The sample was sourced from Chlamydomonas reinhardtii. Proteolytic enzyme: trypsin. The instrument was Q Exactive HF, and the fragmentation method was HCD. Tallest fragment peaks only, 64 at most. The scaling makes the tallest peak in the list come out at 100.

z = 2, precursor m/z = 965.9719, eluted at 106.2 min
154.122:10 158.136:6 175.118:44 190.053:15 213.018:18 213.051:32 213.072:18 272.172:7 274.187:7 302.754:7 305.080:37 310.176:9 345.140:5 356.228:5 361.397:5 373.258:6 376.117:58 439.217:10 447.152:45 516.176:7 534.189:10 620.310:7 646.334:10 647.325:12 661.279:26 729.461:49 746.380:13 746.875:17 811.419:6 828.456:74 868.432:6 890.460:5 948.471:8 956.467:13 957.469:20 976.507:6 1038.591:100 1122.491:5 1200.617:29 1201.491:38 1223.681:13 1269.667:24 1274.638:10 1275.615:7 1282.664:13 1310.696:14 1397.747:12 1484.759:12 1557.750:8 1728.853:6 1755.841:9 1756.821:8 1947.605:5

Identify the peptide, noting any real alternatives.
(ac)-M(ox)DAASSSGQPLPGGTLEVR, probability 90%

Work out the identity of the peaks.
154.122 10 ?
158.136 6 ?
175.118 44 y1
190.053 15 b1
213.018 18 ?
213.051 32 ?
213.072 18 ?
272.172 7 ?
274.187 7 y2
302.754 7 ?
305.080 37 b2
310.176 9 ?
345.140 5 internal DAAS
356.228 5 ?
361.397 5 ?
373.258 6 ?
376.117 58 b3
439.217 10 ?
447.152 45 b4
516.176 7 b5-H2O
534.189 10 b5
620.310 7 ?
646.334 10 ?
647.325 12 ?
661.279 26 ?
729.461 49 ?
746.380 13 ?
746.875 17 ?
811.419 6 y8-NH3
828.456 74 y8
868.432 6 ?
890.460 5 ?
948.471 8 ?
956.467 13 ?
957.469 20 ?
976.507 6 ?
1038.591 100 y10
1122.491 5 ?
1200.617 29 ?
1201.491 38 ?
1223.681 13 y12
1269.667 24 ?
1274.638 10 ?
1275.615 7 ?
1282.664 13 ?
1310.696 14 y13
1397.747 12 y14
1484.759 12 y15
1557.750 8 ?
1728.853 6 ?
1755.841 9 ?
1756.821 8 b18
1947.605 5 ?

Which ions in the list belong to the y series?
y1, y2, y8, y10, y12, y13, y14 and y15.

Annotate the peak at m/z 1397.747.
The annotation at m/z 1397.747 is y14, which stands for the last 14 residues (SSGQPLPGGTLEVR), charge 1+.

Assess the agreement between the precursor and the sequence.
That is an error of +9.9 ppm, since the calculated m/z is 965.9624.